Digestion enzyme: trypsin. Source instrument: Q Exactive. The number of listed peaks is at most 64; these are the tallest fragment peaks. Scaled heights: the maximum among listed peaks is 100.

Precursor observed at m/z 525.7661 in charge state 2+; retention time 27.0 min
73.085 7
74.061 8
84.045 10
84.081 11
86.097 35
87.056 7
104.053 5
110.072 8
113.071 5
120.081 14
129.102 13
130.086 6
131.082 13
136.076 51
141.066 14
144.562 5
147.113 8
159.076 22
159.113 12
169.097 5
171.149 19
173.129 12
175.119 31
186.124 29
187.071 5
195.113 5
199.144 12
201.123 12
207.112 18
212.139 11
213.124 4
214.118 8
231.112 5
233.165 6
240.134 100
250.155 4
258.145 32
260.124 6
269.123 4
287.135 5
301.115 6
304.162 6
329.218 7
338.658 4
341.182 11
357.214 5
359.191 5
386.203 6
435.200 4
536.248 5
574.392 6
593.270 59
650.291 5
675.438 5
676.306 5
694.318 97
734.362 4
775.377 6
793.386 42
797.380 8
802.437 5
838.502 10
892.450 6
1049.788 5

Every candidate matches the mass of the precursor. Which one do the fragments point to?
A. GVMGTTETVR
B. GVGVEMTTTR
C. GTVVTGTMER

Candidate C.

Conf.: firm
Fragment matches: 175.119 -> y1; 304.162 -> y2; 435.200 -> y3; 536.248 -> y4; 593.270 -> y5; 694.318 -> y6; 793.386 -> y7; 892.450 -> y8; 159.076 -> b2; 258.145 -> b3; 357.214 -> b4; 287.135 -> y2-NH3; 676.306 -> y6-H2O; 338.658 -> y6-H2O^2+; 775.377 -> y7-H2O; 141.066 -> b2-H2O; 240.134 -> b3-H2O; 131.082 -> a2; 329.218 -> a4; 171.149 -> int. VV-CO; 173.129 -> int. TV-CO; 199.144 -> int. VV; 201.123 -> int. TV; 260.124 -> int. TGT; 359.191 -> int. VTGT; 74.061 -> imm. T; 84.045 -> imm. E-H2O; 104.053 -> imm. M